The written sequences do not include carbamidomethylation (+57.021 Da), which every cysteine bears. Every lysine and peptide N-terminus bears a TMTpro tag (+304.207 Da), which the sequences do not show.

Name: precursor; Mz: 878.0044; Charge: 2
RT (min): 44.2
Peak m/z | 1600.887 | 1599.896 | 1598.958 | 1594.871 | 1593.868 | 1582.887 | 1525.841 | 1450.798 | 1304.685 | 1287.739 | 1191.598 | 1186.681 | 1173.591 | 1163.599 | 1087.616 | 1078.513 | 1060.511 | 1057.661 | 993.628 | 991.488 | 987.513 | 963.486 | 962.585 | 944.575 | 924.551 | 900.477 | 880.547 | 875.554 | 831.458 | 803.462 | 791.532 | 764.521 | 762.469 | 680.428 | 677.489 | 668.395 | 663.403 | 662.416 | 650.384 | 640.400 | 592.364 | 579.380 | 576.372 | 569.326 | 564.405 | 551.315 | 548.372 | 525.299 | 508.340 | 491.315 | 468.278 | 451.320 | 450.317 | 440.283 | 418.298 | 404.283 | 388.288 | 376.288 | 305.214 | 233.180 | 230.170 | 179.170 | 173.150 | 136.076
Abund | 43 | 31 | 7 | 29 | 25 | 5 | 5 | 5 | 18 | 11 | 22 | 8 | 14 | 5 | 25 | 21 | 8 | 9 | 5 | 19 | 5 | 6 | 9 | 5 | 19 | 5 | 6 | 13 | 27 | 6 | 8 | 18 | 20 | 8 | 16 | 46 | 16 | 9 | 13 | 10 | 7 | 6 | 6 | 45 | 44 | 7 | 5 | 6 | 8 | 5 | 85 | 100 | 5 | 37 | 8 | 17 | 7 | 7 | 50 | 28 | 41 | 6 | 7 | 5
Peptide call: YTVYCSLIK
Est. probability: 99%
Modified residues: only the fixed ones | Chemical formula: C69[13C]14H133N13[15N]4O21S | Theoretical neutral mass: 1753.9934 Da | Mass error: +0.5 ppm | Share of listed intensity explained: 60% | Bonds covered: 8 of 8 | Source protein: Eukaryotic translation initiation factor 3 subunit M (EIF3M, Q7L2H7) | Location: 121-129 | Observed mass: 1753.994 Da | Residues whose order the peaks leave open: none
Peak assignments: 136.076 Y immonium | 305.214 intact tag | 440.283 a(1) | 451.320 y(1) | 468.278 b(1) | 551.315 b(2)-18 | 564.405 y(2) | 569.326 b(2) | 640.400 a(3) | 650.384 b(3)-18 | 668.395 b(3) | 677.489 y(3) | 764.521 y(4) | 803.462 a(4) | 831.458 b(4) | 924.551 y(5) | 991.488 b(5) | 1060.511 b(6)-18 | 1078.513 b(6) | 1087.616 y(6) | 1173.591 b(7)-18 | 1186.681 y(7) | 1191.598 b(7) | 1287.739 y(8) | 1304.685 b(8)

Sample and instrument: The sample material stems from Homo sapiens. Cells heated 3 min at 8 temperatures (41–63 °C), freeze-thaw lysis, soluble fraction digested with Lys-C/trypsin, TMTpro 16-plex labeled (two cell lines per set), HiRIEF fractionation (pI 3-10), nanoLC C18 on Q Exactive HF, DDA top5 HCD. Conditions of this sample: material: cells; health: childhood B cell precursor acute lymphoblastic leukemia; extract: soluble protein after heat treatment; fraction: 56. Digestion protease: trypsin. Acquired on Q Exactive HF with HCD.